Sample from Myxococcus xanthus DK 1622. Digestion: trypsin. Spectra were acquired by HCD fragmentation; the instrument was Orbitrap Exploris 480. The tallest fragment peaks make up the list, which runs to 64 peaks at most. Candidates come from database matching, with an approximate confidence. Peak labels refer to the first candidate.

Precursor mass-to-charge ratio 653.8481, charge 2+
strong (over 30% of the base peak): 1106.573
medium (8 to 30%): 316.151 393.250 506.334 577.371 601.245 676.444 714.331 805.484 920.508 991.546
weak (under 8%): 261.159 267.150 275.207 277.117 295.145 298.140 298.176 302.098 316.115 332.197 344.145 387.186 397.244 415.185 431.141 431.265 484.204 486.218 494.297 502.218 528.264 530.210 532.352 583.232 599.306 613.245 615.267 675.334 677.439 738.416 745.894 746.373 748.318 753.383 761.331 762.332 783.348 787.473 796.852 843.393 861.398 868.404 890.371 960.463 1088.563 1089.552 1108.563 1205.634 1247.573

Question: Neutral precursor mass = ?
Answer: Multiplying (m/z − 1.00728) by 2 gives a neutral mass of 1305.682 Da.

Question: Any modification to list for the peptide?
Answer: None.

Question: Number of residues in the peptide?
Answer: Number of residues: 12.

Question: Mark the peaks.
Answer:
ion	m/z
y(10)	1106.573
y(8)	920.508
b(3)	316.151
y(9)	991.546
y(5)	577.371
y(3)	393.250
y(7)	805.484
y(6)	676.444
y(4)	506.334
internal DADE	431.141
internal ADEV	415.185
internal DAD	302.098
b(5)	502.218
y(10)-NH3	1089.552
internal DEV	344.145
y(10)-H2O	1088.563
b(4)	387.186
b(6)-H2O	613.245
y(11)	1205.634
b(5)-H2O	484.204
internal ALF	332.197
b(8)-H2O	783.348
internal VALF	431.265
internal ADE	316.115
b(3)-H2O	298.140
y(7)-H2O	787.473
internal LF	261.159

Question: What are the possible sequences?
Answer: TVDADEVALFVK
Chance of being right: 0.99
Other contenders: n/a

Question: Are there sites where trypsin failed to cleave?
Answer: Zero.

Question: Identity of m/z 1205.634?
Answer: m/z 1205.634 = y(11); the last 11 residues (VDADEVALFVK), charge 1+.

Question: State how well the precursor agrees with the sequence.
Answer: Theoretical m/z = 653.8481, thus error = 0.0 ppm.